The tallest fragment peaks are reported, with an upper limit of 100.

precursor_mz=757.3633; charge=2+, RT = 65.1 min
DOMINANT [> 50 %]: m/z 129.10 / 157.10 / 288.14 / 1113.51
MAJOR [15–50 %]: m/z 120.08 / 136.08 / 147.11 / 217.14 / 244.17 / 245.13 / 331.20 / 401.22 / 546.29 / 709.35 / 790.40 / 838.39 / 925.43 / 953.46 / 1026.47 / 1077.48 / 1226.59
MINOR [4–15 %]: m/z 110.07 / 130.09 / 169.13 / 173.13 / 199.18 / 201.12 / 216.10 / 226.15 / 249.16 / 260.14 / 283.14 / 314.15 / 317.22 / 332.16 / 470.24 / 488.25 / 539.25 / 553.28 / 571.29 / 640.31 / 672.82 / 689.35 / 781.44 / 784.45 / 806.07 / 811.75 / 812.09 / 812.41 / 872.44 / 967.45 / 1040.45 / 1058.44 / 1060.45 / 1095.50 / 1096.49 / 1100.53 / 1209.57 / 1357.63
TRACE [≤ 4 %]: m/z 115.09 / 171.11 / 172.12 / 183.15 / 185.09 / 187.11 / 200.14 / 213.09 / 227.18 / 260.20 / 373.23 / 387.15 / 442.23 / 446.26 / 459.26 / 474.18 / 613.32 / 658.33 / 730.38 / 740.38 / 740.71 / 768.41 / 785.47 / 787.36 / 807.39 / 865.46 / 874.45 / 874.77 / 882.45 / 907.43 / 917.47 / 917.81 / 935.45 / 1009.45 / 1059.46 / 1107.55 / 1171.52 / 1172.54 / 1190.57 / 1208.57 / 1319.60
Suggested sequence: (carb)-LMLSTSEYSQSPK
Confidence: near certain
Modified residues: carbamylation on the N-terminus
Formula: C64H104N16O24S
Calculated monoisotopic mass: 1512.7130 Da
Source protein: TP53-binding protein 1 (TP53BP1, Q12888)
Peak identities: 288.14 b2 | 1113.51 y10 | 157.10 b1 | 129.10 a1 | 1026.47 y9 | 925.43 y8 | 1226.59 y11 | 709.35 y6 | 401.22 b3 | 136.08 Imm-Y | 331.20 y3 | 244.17 y2 | 546.29 y5 | 838.39 y7 | 217.14 internal-ML-CO | 147.11 y1 | 245.13 internal-ML | 130.09 y1-NH3 | 470.24 b4-H2O | 488.25 b4 | 1096.49 y10-NH3 | 1357.63 y12 | 1095.50 y10-H2O | 201.12 internal-LS | 571.29 b5-H2O | 260.14 a2 | 173.13 internal-LS-CO | 1209.57 y11-NH3 | 332.16 internal-MLS | 314.15 internal-MLS-H2O | 216.10 internal-SQ | 226.15 y2-H2O | 459.26 y4 | 1009.45 y9-NH3 | 442.23 y4-NH3 | 787.36 b7-H2O | 373.23 a3 | 1208.57 y11-H2O | 185.09 internal-SP | 658.33 b6-H2O

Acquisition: Species: Homo sapiens. The sample: strain: U2OS; treatment: hydroxyurea; time: 24 h; extract: His10-SUMO-2 conjugate purification (denaturing). Protease: trypsin. Fragmentation type: HCD.